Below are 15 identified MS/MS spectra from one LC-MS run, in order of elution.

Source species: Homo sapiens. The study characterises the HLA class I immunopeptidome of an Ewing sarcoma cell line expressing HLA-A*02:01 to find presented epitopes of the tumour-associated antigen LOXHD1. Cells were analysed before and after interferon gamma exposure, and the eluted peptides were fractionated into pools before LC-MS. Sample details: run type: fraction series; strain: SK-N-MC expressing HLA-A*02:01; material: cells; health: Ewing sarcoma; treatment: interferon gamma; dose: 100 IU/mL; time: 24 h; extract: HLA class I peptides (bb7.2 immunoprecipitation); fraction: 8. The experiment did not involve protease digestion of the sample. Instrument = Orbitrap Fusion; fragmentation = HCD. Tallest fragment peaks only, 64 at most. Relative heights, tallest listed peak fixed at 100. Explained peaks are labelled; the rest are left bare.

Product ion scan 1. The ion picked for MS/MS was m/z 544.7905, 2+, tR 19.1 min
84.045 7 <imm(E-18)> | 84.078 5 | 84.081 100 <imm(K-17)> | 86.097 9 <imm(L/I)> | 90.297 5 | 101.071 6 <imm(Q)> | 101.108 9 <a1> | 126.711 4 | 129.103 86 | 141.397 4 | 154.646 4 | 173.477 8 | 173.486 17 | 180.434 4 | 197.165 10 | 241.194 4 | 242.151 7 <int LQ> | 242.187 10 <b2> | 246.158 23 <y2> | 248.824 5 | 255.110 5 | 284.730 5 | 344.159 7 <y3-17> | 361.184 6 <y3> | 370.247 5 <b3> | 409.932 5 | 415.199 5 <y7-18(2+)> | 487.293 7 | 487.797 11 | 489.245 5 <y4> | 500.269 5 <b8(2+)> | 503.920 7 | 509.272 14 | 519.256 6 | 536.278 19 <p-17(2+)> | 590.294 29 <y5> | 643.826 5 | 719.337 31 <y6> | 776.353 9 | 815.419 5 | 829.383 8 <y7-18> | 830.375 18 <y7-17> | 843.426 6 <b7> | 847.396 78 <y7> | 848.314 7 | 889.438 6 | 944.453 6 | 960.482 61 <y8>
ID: KLQETQDRA - 99%
Bonds covered: 8 of 8

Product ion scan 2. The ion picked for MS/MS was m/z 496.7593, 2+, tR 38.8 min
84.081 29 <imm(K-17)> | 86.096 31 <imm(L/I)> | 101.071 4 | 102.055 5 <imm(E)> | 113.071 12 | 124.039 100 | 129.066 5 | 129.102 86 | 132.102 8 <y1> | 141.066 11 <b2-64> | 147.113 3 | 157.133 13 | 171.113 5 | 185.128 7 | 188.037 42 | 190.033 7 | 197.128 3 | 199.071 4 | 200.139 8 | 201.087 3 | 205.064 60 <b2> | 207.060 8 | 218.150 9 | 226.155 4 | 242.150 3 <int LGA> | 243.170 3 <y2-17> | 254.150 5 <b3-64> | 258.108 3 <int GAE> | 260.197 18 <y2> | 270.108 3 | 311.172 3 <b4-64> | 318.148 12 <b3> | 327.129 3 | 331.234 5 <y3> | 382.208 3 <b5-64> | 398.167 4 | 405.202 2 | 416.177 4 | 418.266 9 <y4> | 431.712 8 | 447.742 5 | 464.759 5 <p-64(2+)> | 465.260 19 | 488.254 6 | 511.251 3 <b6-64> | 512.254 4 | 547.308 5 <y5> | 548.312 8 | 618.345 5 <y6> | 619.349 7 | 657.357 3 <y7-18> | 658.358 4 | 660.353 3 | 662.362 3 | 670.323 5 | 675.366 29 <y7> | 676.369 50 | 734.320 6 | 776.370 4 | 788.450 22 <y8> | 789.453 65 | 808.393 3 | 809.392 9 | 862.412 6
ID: GM[Oxidation]LGAESAKL - 99%
Bonds covered: 8 of 9

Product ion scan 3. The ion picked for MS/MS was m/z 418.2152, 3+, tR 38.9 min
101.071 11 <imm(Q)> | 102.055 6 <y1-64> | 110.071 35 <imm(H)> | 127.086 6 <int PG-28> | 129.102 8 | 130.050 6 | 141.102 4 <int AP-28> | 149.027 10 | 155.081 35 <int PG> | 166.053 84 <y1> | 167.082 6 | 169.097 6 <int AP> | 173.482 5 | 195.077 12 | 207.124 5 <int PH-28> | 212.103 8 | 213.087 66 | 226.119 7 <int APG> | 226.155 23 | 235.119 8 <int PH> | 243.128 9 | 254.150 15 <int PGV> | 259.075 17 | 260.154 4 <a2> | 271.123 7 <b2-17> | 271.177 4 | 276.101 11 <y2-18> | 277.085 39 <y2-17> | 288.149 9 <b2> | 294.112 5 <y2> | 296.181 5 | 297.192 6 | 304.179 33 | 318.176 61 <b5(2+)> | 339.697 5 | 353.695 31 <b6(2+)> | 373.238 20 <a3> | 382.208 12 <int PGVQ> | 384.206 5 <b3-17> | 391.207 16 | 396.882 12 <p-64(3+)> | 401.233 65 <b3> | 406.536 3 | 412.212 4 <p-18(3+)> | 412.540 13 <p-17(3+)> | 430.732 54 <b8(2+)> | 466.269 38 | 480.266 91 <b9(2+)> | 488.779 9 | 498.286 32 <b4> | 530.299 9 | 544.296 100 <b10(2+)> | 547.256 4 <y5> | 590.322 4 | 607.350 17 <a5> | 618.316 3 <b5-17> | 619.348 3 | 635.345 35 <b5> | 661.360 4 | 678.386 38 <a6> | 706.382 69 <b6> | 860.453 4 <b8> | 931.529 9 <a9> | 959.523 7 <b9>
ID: RMLPHAPGVQM[Oxidation] - 99%
Bonds covered: 8 of 10

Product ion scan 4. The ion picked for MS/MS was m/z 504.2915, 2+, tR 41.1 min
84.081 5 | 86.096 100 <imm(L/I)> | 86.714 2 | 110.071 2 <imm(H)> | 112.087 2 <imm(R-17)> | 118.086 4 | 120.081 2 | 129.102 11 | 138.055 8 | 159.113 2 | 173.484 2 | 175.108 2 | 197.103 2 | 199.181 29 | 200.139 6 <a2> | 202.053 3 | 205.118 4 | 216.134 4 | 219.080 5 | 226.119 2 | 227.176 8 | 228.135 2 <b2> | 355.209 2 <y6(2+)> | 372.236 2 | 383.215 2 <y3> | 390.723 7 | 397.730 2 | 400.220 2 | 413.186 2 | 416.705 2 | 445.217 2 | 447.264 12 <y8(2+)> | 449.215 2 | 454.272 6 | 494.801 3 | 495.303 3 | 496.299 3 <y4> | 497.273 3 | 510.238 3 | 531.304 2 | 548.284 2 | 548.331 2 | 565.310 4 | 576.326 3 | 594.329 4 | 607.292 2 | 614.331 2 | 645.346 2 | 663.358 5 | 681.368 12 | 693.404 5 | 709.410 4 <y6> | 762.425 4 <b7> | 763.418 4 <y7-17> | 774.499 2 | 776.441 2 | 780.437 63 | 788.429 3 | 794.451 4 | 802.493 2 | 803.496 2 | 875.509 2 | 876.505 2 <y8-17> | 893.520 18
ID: NLANVLHRA - 99%
Bonds covered: 6 of 8
Probably mixed in: AM[Oxidation]PPPPPQGV/2 at m/z 503.76, with y1 (118.086); y2 (175.108); b2 (219.080); y4 (400.220); b4 (413.186); y5 (497.273); b5 (510.238); b6 (607.292); y8 (788.429)

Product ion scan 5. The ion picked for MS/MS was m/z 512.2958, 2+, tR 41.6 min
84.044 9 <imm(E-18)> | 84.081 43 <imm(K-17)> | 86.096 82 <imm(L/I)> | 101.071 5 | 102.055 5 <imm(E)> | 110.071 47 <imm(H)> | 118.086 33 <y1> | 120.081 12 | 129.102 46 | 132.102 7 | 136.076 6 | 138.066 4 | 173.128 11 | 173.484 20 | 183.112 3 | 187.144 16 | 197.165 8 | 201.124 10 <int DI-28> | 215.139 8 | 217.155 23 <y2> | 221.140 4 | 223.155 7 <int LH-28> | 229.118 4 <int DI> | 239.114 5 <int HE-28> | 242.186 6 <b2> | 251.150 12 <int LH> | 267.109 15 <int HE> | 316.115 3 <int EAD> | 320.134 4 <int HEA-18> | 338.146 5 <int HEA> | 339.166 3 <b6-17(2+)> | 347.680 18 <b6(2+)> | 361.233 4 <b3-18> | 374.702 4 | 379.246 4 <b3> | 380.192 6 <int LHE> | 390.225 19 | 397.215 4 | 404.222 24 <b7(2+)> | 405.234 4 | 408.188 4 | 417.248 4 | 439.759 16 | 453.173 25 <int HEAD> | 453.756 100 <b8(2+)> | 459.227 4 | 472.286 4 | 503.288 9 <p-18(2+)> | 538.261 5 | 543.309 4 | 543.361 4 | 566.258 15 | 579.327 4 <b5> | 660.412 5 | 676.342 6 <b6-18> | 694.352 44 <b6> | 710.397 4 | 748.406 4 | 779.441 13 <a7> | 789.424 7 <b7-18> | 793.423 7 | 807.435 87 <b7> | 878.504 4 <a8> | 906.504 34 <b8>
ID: KLHEADIVV - 99%
Bonds covered: 6 of 8

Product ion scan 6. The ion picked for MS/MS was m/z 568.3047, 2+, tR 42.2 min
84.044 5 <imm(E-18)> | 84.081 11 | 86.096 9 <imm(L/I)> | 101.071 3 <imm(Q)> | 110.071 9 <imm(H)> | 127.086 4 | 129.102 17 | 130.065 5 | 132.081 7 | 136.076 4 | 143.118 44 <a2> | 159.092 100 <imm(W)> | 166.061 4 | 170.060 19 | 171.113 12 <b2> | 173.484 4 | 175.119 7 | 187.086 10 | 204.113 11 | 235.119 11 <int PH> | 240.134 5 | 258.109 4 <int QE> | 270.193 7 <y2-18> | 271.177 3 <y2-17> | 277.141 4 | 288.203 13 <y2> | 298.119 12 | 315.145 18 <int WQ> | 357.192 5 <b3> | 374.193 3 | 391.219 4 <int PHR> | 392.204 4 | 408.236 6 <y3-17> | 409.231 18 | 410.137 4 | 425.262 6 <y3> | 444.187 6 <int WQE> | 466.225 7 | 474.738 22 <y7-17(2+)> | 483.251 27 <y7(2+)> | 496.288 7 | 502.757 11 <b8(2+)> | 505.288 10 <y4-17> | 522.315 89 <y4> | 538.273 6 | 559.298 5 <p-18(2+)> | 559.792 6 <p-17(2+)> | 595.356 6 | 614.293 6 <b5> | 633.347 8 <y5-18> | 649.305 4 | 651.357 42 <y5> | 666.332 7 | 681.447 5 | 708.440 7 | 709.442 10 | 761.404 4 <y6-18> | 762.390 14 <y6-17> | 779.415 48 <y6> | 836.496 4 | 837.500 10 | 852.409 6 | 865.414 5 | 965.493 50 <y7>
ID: AVWQEPHRL - 99%
Bonds covered: 7 of 8

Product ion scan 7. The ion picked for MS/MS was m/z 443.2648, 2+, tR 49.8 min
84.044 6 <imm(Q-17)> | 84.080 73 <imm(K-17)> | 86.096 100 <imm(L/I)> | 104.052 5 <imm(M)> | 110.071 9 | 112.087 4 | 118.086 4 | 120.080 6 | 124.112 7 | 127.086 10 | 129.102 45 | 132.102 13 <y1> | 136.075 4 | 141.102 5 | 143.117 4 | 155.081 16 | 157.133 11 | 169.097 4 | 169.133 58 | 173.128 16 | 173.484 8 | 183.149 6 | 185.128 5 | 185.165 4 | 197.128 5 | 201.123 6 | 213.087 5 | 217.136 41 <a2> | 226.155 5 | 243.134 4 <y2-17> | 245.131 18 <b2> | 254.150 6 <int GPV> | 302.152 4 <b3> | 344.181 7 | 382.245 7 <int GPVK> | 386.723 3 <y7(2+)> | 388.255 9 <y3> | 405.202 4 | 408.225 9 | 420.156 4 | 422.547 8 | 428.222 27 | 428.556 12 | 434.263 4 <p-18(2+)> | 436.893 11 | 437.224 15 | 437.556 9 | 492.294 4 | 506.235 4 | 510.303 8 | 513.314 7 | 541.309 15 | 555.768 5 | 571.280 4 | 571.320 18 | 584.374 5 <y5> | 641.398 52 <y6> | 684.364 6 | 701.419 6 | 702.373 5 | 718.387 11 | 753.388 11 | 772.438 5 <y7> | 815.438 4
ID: LMGPVKQL - 98%
Bonds covered: 5 of 7

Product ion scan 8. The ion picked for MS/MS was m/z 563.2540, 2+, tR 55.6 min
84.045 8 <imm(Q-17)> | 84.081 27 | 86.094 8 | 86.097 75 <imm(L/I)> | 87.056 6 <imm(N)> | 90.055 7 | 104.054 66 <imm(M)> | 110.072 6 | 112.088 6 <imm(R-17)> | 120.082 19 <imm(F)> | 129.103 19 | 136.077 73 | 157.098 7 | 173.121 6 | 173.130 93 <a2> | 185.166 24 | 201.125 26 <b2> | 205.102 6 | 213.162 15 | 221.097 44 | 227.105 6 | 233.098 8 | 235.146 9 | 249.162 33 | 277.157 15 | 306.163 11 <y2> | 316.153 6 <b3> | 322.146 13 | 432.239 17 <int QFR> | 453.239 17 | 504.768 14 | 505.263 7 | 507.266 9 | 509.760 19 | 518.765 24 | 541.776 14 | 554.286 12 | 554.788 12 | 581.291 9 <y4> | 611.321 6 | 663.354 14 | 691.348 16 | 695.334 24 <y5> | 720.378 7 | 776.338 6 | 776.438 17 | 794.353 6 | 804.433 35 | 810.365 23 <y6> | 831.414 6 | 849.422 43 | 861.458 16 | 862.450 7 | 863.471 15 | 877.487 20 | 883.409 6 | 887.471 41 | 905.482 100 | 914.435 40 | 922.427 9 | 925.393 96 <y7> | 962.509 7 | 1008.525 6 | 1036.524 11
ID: SLDDNQFRM - 99%
Bonds covered: 5 of 8
Probably mixed in: YLERELTMA/2 at m/z 563.28, with y1 (90.055); y2 (221.097); b2 (277.157); y3 (322.146); b5 (691.348); y6 (720.378); b6 (804.433); y7 (849.422); b7 (905.482); y8 (962.509); b8 (1036.524)

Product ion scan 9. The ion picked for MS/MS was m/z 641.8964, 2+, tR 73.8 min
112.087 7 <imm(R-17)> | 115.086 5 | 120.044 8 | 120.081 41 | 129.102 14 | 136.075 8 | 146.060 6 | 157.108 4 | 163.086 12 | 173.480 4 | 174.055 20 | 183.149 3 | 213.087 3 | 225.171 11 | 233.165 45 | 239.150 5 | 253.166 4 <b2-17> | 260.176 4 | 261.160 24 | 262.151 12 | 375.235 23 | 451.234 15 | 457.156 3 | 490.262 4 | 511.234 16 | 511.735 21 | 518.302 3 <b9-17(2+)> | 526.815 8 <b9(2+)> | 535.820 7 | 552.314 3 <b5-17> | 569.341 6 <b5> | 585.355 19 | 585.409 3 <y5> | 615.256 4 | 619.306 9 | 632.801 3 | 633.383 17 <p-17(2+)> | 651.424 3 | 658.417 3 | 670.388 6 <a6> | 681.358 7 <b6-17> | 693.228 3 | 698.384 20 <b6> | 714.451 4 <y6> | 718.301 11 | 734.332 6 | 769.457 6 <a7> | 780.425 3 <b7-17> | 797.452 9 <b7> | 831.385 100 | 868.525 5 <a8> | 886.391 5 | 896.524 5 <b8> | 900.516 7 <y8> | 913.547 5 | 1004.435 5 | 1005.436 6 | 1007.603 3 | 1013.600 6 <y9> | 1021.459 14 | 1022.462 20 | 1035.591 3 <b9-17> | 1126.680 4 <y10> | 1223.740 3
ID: RLLGEEVVRVL - 99%
Bonds covered: 8 of 10

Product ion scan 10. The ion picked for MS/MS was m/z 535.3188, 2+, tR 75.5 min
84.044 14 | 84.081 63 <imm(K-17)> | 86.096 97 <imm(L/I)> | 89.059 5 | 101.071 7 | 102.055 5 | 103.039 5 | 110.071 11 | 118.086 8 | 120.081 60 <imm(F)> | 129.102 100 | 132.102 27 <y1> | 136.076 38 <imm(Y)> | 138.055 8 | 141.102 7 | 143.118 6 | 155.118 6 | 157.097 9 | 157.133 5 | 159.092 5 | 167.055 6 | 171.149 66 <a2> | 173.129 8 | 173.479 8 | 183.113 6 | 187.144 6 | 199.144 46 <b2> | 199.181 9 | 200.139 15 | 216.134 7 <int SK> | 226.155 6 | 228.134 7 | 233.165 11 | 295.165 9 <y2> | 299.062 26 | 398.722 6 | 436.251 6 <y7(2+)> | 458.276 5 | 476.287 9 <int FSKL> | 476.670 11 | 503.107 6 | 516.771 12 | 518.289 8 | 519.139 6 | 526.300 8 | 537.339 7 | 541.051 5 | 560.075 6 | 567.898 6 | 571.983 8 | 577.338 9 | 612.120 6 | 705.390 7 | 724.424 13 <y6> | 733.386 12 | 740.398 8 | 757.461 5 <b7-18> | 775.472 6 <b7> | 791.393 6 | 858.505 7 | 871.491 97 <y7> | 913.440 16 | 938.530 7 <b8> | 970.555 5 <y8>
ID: VVFSKLTYL - 99%
Bonds covered: 5 of 8

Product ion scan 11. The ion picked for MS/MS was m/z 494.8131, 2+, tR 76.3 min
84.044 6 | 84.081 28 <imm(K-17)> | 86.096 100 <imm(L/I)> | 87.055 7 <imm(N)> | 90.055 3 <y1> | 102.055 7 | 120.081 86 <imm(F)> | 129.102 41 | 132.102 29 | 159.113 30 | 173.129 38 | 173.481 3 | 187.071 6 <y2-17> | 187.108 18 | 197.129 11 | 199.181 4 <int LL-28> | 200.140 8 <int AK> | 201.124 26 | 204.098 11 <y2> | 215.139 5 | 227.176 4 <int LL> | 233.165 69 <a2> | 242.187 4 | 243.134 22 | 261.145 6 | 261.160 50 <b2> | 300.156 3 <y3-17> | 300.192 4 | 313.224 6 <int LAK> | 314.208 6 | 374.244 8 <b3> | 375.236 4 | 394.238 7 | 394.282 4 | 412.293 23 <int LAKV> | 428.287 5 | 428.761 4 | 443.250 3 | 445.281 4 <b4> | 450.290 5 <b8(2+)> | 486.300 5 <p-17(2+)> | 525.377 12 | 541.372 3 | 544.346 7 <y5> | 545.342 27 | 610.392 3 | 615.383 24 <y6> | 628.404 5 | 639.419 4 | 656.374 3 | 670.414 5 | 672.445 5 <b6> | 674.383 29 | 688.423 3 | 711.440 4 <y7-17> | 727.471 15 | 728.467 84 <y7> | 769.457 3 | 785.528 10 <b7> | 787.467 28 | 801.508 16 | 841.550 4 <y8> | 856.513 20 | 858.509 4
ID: FLLAKVINA - 99%
Bonds covered: 7 of 8

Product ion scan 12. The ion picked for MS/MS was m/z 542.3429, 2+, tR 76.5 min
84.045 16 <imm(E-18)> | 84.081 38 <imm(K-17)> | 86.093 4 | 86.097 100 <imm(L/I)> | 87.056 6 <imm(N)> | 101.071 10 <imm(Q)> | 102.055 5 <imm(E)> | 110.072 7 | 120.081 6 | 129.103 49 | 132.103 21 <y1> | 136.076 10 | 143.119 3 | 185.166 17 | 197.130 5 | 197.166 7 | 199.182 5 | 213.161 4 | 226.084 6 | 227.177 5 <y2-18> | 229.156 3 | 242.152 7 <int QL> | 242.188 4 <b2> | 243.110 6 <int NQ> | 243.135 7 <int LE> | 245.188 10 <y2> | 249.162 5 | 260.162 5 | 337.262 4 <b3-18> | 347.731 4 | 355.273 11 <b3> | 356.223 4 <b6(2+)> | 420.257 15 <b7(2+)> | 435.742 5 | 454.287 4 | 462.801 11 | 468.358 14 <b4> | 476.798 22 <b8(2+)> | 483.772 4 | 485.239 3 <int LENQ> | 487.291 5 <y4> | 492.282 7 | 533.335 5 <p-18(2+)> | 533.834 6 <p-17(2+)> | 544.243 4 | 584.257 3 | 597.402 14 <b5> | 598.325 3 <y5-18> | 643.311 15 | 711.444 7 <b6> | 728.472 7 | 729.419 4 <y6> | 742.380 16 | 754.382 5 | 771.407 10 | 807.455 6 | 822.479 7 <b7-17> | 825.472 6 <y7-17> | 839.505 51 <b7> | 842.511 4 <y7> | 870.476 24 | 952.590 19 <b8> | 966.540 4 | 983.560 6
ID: KLLLENQLL - 99%
Bonds covered: 7 of 8

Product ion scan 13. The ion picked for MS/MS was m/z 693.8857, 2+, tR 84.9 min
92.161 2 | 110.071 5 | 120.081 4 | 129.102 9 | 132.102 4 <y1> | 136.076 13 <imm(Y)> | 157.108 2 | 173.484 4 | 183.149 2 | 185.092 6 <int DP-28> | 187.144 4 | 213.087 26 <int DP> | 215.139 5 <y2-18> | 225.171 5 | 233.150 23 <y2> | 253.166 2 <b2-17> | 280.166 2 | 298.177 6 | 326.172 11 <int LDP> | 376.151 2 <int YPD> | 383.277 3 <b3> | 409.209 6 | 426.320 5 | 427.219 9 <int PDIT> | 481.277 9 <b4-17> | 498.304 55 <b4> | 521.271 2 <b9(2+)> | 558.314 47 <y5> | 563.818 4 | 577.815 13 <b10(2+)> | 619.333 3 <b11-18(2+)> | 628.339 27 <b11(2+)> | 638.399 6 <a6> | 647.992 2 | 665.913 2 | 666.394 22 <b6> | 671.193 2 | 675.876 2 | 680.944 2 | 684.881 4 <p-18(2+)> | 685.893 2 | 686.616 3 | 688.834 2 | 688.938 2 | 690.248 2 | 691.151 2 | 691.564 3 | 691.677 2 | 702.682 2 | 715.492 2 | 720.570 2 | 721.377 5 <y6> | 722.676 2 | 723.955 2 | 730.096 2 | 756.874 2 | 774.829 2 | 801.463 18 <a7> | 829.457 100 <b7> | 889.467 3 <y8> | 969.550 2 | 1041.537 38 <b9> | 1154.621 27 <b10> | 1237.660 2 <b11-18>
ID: RILDPAYPDITL - 99%
Bonds covered: 7 of 11

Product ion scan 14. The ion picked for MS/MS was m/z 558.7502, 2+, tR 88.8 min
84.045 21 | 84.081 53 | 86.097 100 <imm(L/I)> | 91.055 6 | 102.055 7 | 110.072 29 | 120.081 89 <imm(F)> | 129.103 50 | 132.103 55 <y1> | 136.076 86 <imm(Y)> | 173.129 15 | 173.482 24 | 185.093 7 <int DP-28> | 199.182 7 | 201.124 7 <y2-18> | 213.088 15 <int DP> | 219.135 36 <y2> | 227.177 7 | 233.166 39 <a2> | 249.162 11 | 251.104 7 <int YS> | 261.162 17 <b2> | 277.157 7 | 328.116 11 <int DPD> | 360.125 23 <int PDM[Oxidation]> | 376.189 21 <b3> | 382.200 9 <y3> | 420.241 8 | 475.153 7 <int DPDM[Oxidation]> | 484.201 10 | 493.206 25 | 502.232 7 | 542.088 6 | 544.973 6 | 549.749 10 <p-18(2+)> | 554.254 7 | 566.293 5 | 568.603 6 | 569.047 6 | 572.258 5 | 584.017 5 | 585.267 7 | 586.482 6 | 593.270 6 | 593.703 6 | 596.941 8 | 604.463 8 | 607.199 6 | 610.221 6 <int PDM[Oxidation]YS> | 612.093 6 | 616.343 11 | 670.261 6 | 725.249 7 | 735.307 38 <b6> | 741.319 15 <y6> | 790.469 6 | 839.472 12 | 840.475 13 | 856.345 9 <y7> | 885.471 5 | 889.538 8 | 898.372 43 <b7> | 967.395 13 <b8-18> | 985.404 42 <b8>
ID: FLDPDM[Oxidation]YSL - 99%
Bonds covered: 5 of 8

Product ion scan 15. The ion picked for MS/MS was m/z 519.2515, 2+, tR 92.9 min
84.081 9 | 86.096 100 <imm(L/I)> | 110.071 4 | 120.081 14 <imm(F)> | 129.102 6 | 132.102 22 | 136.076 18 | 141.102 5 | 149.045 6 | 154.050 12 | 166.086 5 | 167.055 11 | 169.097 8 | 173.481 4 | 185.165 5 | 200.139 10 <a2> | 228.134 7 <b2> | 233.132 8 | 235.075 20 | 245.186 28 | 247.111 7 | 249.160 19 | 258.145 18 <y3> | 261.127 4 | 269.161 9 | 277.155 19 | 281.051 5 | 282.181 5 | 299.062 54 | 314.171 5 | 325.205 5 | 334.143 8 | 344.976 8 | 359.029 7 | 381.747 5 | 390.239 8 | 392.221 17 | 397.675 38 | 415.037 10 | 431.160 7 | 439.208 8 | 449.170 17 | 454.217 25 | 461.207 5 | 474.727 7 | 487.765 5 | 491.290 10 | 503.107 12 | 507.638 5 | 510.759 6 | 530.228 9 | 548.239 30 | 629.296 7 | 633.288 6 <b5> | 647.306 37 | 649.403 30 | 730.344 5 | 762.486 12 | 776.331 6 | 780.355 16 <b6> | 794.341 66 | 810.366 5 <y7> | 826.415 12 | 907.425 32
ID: NLFEEFPAA - 90%
Bonds covered: 3 of 8